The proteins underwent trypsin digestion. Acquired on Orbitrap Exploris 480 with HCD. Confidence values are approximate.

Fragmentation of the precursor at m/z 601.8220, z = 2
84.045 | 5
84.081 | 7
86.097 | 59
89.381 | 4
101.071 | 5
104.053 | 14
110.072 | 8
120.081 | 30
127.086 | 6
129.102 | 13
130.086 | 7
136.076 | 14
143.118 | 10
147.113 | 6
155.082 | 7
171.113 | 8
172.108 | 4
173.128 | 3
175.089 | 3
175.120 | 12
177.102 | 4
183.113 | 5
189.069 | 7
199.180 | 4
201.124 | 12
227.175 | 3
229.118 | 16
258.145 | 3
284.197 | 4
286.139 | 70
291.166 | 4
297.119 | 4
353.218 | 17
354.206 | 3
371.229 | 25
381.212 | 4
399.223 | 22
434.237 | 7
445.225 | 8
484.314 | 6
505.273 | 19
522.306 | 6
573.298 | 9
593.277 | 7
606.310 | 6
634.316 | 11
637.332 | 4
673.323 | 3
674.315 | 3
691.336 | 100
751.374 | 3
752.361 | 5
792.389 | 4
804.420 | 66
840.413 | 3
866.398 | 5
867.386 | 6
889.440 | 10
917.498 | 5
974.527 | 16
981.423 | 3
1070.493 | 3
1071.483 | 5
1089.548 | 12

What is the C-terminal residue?
Arginine, R.

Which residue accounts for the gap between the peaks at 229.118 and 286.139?
The gap comes to 57.021. The residue that fits is glycine (G), residue mass 57.021.

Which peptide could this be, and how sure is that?
LDGLLGEATASR, 99%

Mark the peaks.
* 175.120 = y1
* 434.237 = y4
* 505.273 = y5
* 634.316 = y6
* 691.336 = y7
* 804.420 = y8
* 917.498 = y9
* 974.527 = y10
* 1089.548 = y11
* 229.118 = b2
* 286.139 = b3
* 399.223 = b4
* 673.323 = y7-H2O
* 674.315 = y7-NH3
* 381.212 = b4-H2O
* 201.124 = a2
* 258.145 = a3
* 371.229 = a4
* 143.118 = int(GL-CO)
* 171.113 = int(GL)
* 199.180 = int(LL-CO)
* 227.175 = int(LL)
* 284.197 = int(GLL)
* 84.045 = Imm-E-H2O
* 86.097 = Imm-L/I

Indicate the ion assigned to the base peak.
The peak at m/z 691.336 comes from y7, that is, the last 7 residues (GEATASR), charge 1+.

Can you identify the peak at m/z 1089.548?
m/z 1089.548 is due to y11, that is, the last 11 residues (DGLLGEATASR), charge 1+.

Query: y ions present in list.
y1, y4, y5, y6, y7, y8, y9, y10 and y11.

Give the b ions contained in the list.
b2, b3 and b4.